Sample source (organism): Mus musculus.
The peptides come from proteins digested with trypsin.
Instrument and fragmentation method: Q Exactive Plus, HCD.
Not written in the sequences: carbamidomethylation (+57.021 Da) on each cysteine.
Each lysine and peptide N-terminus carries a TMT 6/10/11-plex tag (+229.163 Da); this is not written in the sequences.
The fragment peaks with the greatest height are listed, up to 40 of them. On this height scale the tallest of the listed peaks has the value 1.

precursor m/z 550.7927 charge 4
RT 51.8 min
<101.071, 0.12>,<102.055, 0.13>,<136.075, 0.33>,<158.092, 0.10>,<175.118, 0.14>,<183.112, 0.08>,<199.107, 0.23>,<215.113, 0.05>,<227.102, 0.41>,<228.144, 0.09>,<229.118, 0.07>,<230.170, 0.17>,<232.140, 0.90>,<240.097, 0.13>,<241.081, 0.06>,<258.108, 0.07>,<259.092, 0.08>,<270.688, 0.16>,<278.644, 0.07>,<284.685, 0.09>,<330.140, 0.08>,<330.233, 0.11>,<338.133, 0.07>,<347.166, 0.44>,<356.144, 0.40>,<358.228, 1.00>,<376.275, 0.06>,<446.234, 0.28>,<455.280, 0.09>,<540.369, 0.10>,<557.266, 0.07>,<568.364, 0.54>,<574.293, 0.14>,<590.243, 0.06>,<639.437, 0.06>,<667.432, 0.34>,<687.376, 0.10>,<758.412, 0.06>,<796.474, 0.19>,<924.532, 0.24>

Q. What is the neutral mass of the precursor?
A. Subtract 1.00728 from the m/z and multiply the result by 4: 2199.142 Da.

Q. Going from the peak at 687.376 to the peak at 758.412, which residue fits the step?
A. The distance between the peaks is 71.036, which fits the residue mass of alanine (A), 71.037.

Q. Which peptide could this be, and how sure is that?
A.
- QPLVEQPEEYALQVN(deam)GR, 99%

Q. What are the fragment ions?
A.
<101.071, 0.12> immonium Q,<102.055, 0.13> immonium E,<136.075, 0.33> immonium Y,<158.092, 0.10> y1-NH3,<175.118, 0.14> y1,<183.112, 0.08> unknown,<199.107, 0.23> internal-PE-CO,<215.113, 0.05> y2-NH3,<227.102, 0.41> internal-PE,<228.144, 0.09> unknown,<229.118, 0.07> internal-VE,<230.170, 0.17> tag ion,<232.140, 0.90> y2,<240.097, 0.13> internal-EQ-H2O,<241.081, 0.06> internal-EE-H2O,<258.108, 0.07> internal-EQ,<259.092, 0.08> internal-EE,<270.688, 0.16> unknown,<278.644, 0.07> unknown,<284.685, 0.09> unknown,<330.140, 0.08> y3-NH3,<330.233, 0.11> a1,<338.133, 0.07> internal-PEE-H2O,<347.166, 0.44> y3,<356.144, 0.40> internal-PEE,<358.228, 1.00> b1,<376.275, 0.06> unknown,<446.234, 0.28> y4,<455.280, 0.09> b2,<540.369, 0.10> a3,<557.266, 0.07> y5-NH3,<568.364, 0.54> b3,<574.293, 0.14> y5,<590.243, 0.06> internal-PEEYA,<639.437, 0.06> a4,<667.432, 0.34> b4,<687.376, 0.10> y6,<758.412, 0.06> y7,<796.474, 0.19> b5,<924.532, 0.24> b6

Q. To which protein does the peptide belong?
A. Phosphatidylinositol 4,5-bisphosphate 3-kinase catalytic subunit delta isoform (Pik3cd, O35904), residues 230 to 246; the same sequence is also encoded elsewhere (other genes: 1).